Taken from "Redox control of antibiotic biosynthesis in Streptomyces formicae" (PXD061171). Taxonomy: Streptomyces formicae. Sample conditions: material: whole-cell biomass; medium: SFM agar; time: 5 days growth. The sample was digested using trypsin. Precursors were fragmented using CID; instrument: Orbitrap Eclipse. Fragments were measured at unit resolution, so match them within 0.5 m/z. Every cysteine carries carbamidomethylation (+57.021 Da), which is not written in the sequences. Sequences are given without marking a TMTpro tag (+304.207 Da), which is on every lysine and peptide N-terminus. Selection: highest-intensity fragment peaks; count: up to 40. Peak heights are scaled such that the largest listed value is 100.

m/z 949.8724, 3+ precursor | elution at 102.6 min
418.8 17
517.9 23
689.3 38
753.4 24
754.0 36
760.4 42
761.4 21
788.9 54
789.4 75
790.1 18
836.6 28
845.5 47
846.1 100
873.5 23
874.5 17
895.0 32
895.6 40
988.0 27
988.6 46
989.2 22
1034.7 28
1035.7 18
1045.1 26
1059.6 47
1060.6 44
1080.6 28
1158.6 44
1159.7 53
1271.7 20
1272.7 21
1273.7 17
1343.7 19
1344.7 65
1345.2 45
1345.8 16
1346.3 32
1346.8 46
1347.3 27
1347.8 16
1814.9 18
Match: KVPTPGTSEAIVDAIASAVEGAR
Match probability: 98%
Mods: only the fixed ones
Molecular formula: C112[13C]14H213N29[15N]4O40
Species: Streptomyces formicae
Measured neutral mass: 2846.595 Da
Cleavage: one end was not made by the enzyme
Order not shown by the fragments: K1-V2, P3-T4, P5-E9, D13-A14, S17-A18, V19-R23
Peaks accounted for:
- 689.3: y7
- 760.4: y8
- 873.5: y9
- 1059.6: y11
- 1158.6: y12
- 1271.7: y13
- 836.6: b2
- 418.8: b2++
- 1034.7: b4
- 517.9: b4++
- 753.4: b9++
- 789.4: b10++
- 845.5: b11++
- 895.0: b12++
- 988.6: b14++
- 1080.6: b16++
- 1159.7: b18++
- 761.4: y8 iso1
- 874.5: y9 iso1
- 1035.7: b4 iso1